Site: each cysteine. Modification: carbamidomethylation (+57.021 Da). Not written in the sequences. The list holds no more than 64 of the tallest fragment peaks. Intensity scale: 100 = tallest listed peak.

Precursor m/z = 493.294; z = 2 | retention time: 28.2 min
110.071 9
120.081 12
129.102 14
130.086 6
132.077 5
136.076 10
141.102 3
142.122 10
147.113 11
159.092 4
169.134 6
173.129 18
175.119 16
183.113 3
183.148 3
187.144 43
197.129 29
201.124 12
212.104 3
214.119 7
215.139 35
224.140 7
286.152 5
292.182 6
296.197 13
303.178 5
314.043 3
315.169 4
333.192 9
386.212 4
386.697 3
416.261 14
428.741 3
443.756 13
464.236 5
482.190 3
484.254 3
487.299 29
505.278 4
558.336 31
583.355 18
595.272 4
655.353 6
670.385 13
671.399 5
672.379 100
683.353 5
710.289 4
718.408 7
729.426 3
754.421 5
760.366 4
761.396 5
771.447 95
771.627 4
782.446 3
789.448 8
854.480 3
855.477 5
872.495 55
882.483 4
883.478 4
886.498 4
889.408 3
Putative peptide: ITVNAALQR
Certainty: very high, 99%
Other candidates: none
Mods: none | Molecular formula: C42H76N14O13 | Calculated monoisotopic mass: 984.5716 Da | Matched intensity: 67% | Bond coverage: 8 of 8 | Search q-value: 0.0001 | Source protein: Integrin alpha-11 (Itga11, P61622)
Ion assignments: y6 672.379, y7 771.447, y8 872.495, a2 187.144, b2 215.139, y5 558.336, b2-H2O 197.129, y4 487.299, internal TV-CO 173.129, y1 175.119, y3 416.261, b3-H2O 296.197, internal TV 201.124, internal VN 214.119, y6-NH3 655.353, y2 303.178, y2-NH3 286.152, y7-NH3 754.421, internal TVN 315.169, internal TV-H2O 183.113, y8-H2O 854.480

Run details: In terms of species, the sample is from Mus musculus. Enzymatic digestion was performed using trypsin. Note that the data were acquired on Orbitrap Exploris 480 with HCD fragmentation.